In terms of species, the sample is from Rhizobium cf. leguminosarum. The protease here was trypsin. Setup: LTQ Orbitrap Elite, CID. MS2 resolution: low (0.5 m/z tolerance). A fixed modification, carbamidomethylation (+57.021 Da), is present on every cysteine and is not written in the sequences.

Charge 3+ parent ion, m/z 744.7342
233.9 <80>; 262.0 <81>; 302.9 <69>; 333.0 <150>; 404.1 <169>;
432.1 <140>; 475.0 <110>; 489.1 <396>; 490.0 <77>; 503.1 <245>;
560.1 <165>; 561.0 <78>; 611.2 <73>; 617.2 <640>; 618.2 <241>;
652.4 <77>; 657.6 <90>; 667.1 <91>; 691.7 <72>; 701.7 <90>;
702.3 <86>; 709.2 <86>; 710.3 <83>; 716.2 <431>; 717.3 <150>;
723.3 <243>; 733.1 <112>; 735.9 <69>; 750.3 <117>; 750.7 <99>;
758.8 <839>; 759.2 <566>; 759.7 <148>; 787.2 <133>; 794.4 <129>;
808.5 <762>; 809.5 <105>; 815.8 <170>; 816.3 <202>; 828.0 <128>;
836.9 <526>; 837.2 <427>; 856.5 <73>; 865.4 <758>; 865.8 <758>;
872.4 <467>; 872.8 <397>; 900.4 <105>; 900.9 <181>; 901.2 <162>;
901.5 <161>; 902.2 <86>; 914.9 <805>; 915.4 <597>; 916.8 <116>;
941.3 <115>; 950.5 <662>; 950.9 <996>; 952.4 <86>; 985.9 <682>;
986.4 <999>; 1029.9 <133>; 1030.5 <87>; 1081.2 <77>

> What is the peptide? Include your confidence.
NFAAVVNPPHATILAVGAGEQR [99%]

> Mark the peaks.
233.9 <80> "?"; 262.0 <81> "b2"; 302.9 <69> "y2"; 333.0 <150> "b3"; 404.1 <169> "b4";
432.1 <140> "y3"; 475.0 <110> "?"; 489.1 <396> "y4"; 490.0 <77> "y4 M+1"; 503.1 <245> "b5";
560.1 <165> "y5"; 561.0 <78> "y5 M+1"; 611.2 <73> "?"; 617.2 <640> "y6"; 618.2 <241> "y6 M+1";
652.4 <77> "?"; 657.6 <90> "?"; 667.1 <91> "b13++"; 691.7 <72> "?"; 701.7 <90> "?";
702.3 <86> "?"; 709.2 <86> "?"; 710.3 <83> "?"; 716.2 <431> "y7 or b7"; 717.3 <150> "?";
723.3 <243> "b14++"; 733.1 <112> "?"; 735.9 <69> "?"; 750.3 <117> "?"; 750.7 <99> "?";
758.8 <839> "y15++ or b15++"; 759.2 <566> "?"; 759.7 <148> "?"; 787.2 <133> "y8"; 794.4 <129> "?";
808.5 <762> "b16++"; 809.5 <105> "?"; 815.8 <170> "?"; 816.3 <202> "y16++"; 828.0 <128> "b17-H2O++";
836.9 <526> "b17++"; 837.2 <427> "?"; 856.5 <73> "y17-H2O++"; 865.4 <758> "?"; 865.8 <758> "y17++";
872.4 <467> "b18++"; 872.8 <397> "?"; 900.4 <105> "y9"; 900.9 <181> "b19++"; 901.2 <162> "?";
901.5 <161> "?"; 902.2 <86> "?"; 914.9 <805> "y18++"; 915.4 <597> "?"; 916.8 <116> "?";
941.3 <115> "?"; 950.5 <662> "?"; 950.9 <996> "y19++"; 952.4 <86> "?"; 985.9 <682> "?";
986.4 <999> "y20++"; 1029.9 <133> "b21++"; 1030.5 <87> "b10-NH3"; 1081.2 <77> "?"

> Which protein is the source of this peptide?
Acetyltransferase component of pyruvate dehydrogenase complex (ELI03_09095, A0A4Q8XY64, Rhizobium leguminosarum), residues 385 to 406 (shared; other genes: 14).